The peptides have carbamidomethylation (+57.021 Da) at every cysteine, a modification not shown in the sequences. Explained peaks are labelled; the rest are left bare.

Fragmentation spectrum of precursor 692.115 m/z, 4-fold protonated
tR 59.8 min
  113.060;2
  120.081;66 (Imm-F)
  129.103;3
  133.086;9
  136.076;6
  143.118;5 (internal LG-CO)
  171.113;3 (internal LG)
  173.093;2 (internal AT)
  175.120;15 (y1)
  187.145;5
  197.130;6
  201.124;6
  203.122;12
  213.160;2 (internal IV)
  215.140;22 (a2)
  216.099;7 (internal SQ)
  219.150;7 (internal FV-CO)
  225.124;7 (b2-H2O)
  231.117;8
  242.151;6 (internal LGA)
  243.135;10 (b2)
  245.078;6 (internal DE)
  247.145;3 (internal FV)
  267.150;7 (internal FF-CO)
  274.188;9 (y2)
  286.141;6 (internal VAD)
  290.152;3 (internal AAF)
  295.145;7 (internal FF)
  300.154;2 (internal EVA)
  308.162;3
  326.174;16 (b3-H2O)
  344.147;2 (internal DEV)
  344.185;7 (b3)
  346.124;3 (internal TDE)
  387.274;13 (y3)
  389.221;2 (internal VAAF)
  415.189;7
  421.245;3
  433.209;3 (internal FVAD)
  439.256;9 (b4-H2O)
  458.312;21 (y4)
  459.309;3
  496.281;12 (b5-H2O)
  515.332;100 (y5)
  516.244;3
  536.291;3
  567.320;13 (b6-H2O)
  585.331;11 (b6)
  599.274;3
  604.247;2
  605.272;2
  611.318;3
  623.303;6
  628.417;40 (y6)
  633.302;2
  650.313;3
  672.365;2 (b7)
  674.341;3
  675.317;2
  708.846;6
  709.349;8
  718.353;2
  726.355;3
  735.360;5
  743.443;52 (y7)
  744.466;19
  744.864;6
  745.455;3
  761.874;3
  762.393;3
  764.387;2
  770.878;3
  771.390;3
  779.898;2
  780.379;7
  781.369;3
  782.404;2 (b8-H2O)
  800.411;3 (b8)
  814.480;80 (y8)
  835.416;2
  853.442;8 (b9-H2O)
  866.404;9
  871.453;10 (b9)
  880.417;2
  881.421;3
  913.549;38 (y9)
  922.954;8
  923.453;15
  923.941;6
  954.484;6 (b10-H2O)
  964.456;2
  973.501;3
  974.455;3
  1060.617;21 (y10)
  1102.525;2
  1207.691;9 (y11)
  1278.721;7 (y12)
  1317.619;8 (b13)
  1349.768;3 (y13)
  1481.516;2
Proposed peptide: ELTLGASQATTDEVAAFFVADLGAIVR [0.99]
Modified residues: none
Calculated monoisotopic mass: 2764.4283 Da
Share of listed intensity explained: 75%
Backbone bonds with an ion: 20 of 26
Protein: Antizyme inhibitor 2 (AZIN2, Q96A70)
Protein positions: 25-51
Protein's organism: Homo sapiens
Observed mass: 2764.431 Da
Residues the ladder does not order: E1-L2, L4-A6, T10-E13

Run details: The sample was taken from Homo sapiens. The enzyme used for digestion was trypsin. Peptide fragmentation: HCD.